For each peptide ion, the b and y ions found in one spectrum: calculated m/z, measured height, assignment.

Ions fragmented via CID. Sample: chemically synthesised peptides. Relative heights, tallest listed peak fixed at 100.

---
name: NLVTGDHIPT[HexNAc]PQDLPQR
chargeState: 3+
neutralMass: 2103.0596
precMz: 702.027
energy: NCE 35
moz: [200.619, 228.134, 327.203, 400.230, 425.725, 427.230, 428.250, 474.251, 513.314, 600.299, 628.341, 684.362, 737.358, 810.405, 838.916, 850.442, 853.453, 889.439, 938.974, 1157.580]
rel: [1, 13, 19, 10, 2, 23, 3, 2, 15, 9, 100, 9, 9, 1, 21, 9, 8, 75, 61, 2]
ion: ["y3++", "b2", "b3", "y3", "b8++", "y7++", "b4", "b9++", "y4", "b6", "y5", "y10++", "b7", "y12++", "y13++", "b8", "y7", "y14++", "y15++", "y8"]

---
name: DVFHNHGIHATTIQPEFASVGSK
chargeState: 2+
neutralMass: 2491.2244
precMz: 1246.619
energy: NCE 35
moz: [390.235, 477.267, 499.230, 548.304, 581.809, 613.273, 615.294, 695.372, 722.360, 750.332, 786.389, 786.904, 807.353, 824.415, 871.957, 899.437, 920.437, 921.468, 940.487, 972.971, 997.508, 1008.490, 1049.526, 1052.006, 1057.496, 1066.038, 1101.540, 1128.533, 1130.051, 1139.572, 1162.610, 1173.567, 1189.106, 1229.581, 1263.658, 1330.629, 1364.706, 1435.743, 1443.713, 1571.771, 1572.802, 1668.824, 1685.886, 1742.907, 1797.867, 1879.966, 1944.935, 1994.009]
rel: [3, 9, 4, 6, 1, 10, 1, 14, 6, 10, 6, 2, 10, 3, 2, 6, 26, 100, 3, 7, 11, 13, 26, 5, 33, 17, 13, 22, 18, 17, 11, 13, 41, 61, 10, 3, 20, 23, 29, 77, 91, 1, 4, 18, 7, 8, 4, 3]
ion: ["y4", "y5", "b4", "y6", "y11++", "b5", "b11++", "y7", "b13++", "b6", "b14++", "y15++", "b7", "y8", "y17++", "b16++", "b8", "y9", "y18++", "b17++", "y19++", "b18++", "y10", "b19++", "b9", "y20++", "b20++", "b10", "b21++", "y21++", "y11", "b22++", "y22++", "b11", "y12", "b12", "y13", "y14", "b13", "b14", "y15", "b15", "y16", "y17", "b16", "y18", "b17", "y19"]

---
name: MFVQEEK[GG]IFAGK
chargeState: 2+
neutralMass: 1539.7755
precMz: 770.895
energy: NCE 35
moz: [275.171, 279.116, 378.185, 389.235, 422.240, 453.756, 503.737, 506.243, 518.277, 535.324, 582.306, 631.841, 633.813, 635.286, 697.842, 705.375, 777.462, 906.504, 1006.466, 1035.547, 1119.550, 1163.605, 1262.674, 1266.619, 1337.656, 1394.677, 1409.742]
rel: [24, 27, 22, 3, 70, 1, 4, 7, 2, 37, 12, 100, 3, 12, 2, 27, 19, 56, 18, 84, 43, 58, 23, 28, 35, 7, 2]
ion: ["y3", "b2", "b3", "y6++", "y4", "y7++", "b7++", "b4", "y8++", "y5", "y9++", "y10++", "b9++", "b5", "b11++", "y11++", "y6", "y7", "b7", "y8", "b8", "y9", "y10", "b9", "b10", "b11", "y11"]

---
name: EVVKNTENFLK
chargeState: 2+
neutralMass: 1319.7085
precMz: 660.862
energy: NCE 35
moz: [229.118, 260.197, 328.187, 407.265, 497.272, 521.308, 531.267, 546.806, 570.325, 596.340, 650.351, 751.398, 800.415, 865.441, 914.458, 993.536, 1061.526, 1092.605, 1174.610]
rel: [10, 7, 3, 7, 34, 28, 3, 76, 7, 17, 7, 31, 10, 100, 3, 41, 10, 17, 10]
ion: ["b2", "y2", "b3", "y3", "y8++", "y4", "b9++", "y9++", "b5", "y10++", "y5", "y6", "b7", "y7", "b8", "y8", "b9", "y9", "b10"]

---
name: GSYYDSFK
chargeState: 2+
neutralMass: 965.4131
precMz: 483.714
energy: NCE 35
moz: [145.061, 294.181, 308.124, 381.213, 411.687, 455.203, 471.187, 496.240, 586.214, 659.304, 673.246, 820.315, 822.367]
rel: [5, 2, 5, 7, 100, 7, 5, 19, 3, 70, 1, 3, 60]
ion: ["b2", "y2", "b3", "y3", "y6++", "y7++", "b4", "y4", "b5", "y5", "b6", "b7", "y6"]

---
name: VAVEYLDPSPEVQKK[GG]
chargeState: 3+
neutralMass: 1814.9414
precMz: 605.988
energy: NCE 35
moz: [259.158, 261.156, 270.181, 308.692, 373.214, 389.251, 399.224, 421.740, 465.256, 513.783, 517.309, 562.287, 571.296, 616.378, 627.838, 675.371, 709.370, 745.420, 773.891, 778.404, 790.398, 823.425, 842.473, 858.944, 887.451, 929.505, 974.483, 1026.558, 1200.578]
rel: [2, 7, 6, 2, 1, 6, 10, 95, 9, 69, 22, 25, 34, 10, 19, 35, 52, 3, 33, 22, 21, 100, 17, 6, 8, 1, 22, 6, 1]
ion: ["y3++", "y1", "b3", "y4++", "y5++", "y2", "b4", "y6++", "y7++", "y8++", "y3", "b5", "y9++", "y4", "y10++", "b6", "y11++", "y5", "y12++", "b14++", "b7", "y13++", "y6", "y14++", "b8", "y7", "b9", "y8", "b11"]

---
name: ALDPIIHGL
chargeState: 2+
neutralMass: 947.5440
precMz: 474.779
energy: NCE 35
moz: [185.128, 300.155, 325.205, 326.182, 382.719, 397.208, 439.266, 510.292, 552.350, 623.376, 649.403, 760.435, 764.430]
rel: [34, 59, 8, 8, 39, 2, 8, 3, 2, 5, 100, 1, 100]
ion: ["b2", "b3", "y6++", "y3", "y7++", "b4", "y4", "b5", "y5", "b6", "y6", "b7", "y7"]

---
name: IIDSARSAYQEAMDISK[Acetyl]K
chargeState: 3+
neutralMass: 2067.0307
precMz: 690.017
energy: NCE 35
moz: [227.175, 317.218, 328.690, 342.202, 382.205, 404.250, 407.725, 417.723, 429.234, 482.244, 489.256, 500.271, 517.334, 546.274, 553.285, 617.807, 627.805, 632.361, 653.325, 656.373, 663.324, 706.840, 718.846, 743.405, 763.402, 776.359, 784.891, 814.442, 820.409, 832.901, 834.439, 863.925, 876.417, 921.439, 961.470, 963.482, 977.505, 1091.540, 1105.564, 1234.606, 1305.643]
rel: [4, 7, 1, 2, 2, 21, 2, 3, 2, 2, 3, 2, 15, 5, 15, 32, 7, 36, 62, 5, 5, 1, 20, 2, 40, 31, 6, 9, 5, 14, 20, 12, 11, 100, 16, 13, 13, 4, 4, 3, 2]
ion: ["b2", "y2", "b6++", "b3", "y6++", "y3", "b8++", "y7++", "b4", "y8++", "b9++", "b5", "y4", "y9++", "b10++", "b11++", "y10++", "y5", "b12++", "b6", "y11++", "y12++", "b13++", "b7", "y6", "b14++", "y13++", "b8", "y14++", "b15++", "y7", "y15++", "b16++", "y16++", "b17++", "y8", "b9", "y9", "b10", "b11", "b12"]

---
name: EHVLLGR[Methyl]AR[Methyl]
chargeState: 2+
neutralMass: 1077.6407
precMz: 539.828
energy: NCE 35
moz: [189.135, 240.134, 244.159, 260.172, 267.109, 296.676, 300.701, 325.187, 357.243, 366.177, 406.777, 410.245, 430.288, 445.764, 475.306, 479.261, 487.310, 592.345, 600.394, 649.367, 713.478, 812.547, 819.484, 890.521, 949.605]
rel: [22, 4, 2, 6, 26, 1, 5, 2, 9, 35, 11, 13, 4, 7, 100, 16, 25, 13, 16, 1, 16, 8, 6, 26, 2]
ion: ["y1", "b4++", "y4++", "y2", "b2", "b5++", "y5++", "b6++", "y6++", "b3", "y7++", "b7++", "y3", "b8++", "y8++", "b4", "y4", "b5", "y5", "b6", "y6", "y7", "b7", "b8", "y8"]

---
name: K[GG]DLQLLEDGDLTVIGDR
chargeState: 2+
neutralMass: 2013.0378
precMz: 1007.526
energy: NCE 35
moz: [290.146, 347.167, 358.172, 460.251, 471.256, 535.280, 559.320, 563.791, 595.288, 599.315, 660.367, 677.846, 708.372, 712.399, 728.370, 772.402, 773.452, 777.904, 825.483, 828.944, 834.446, 886.457, 888.479, 920.470, 945.500, 954.525, 1060.527, 1069.552, 1126.574, 1189.570, 1241.601, 1302.654, 1354.685, 1415.738, 1455.733, 1543.796, 1554.801, 1656.880, 1667.885, 1724.906, 1771.907, 1839.933]
rel: [1, 31, 14, 46, 16, 1, 28, 7, 2, 19, 47, 7, 1, 39, 3, 4, 54, 1, 58, 5, 1, 1, 11, 1, 84, 42, 71, 43, 6, 100, 23, 87, 24, 57, 15, 14, 27, 20, 38, 3, 3, 8]
ion: ["y2", "y3", "b2", "y4", "b3", "b8++", "y5", "b9++", "y11++", "b4", "y6", "b11++", "y13++", "b5", "b12++", "y14++", "y7", "b13++", "b6", "y15++", "b14++", "y16++", "y8", "b16++", "y9", "b7", "y10", "b8", "b9", "y11", "b10", "y12", "b11", "y13", "b12", "y14", "b13", "y15", "b14", "b15", "y16", "b16"]